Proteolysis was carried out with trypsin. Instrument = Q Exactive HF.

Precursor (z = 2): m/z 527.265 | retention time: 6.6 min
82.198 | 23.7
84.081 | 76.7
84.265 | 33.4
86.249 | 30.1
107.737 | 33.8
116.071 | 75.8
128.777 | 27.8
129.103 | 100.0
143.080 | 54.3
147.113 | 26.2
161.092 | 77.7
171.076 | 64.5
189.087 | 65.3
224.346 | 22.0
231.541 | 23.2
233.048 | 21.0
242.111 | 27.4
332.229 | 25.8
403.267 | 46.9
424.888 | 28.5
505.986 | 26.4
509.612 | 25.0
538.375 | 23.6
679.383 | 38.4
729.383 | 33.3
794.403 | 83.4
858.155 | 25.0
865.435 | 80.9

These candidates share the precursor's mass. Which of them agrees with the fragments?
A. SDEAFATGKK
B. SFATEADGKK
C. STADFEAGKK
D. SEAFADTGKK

Choice C (STADFEAGKK). b and y ions matched: 2 for A, 2 for B, 7 for C and 2 for D.

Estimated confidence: 99%
Peak annotations:
  147.113 y1 +K
  332.229 y3 +GK
  403.267 y4 +A
  679.383 y6 +FE
  794.403 y7 +D
  865.435 y8 +A
  189.087 b2 +ST
  129.103 y1-H2O
  171.076 b2-H2O
  242.111 b3-H2O
  161.092 a2
  84.081 imm. K-NH3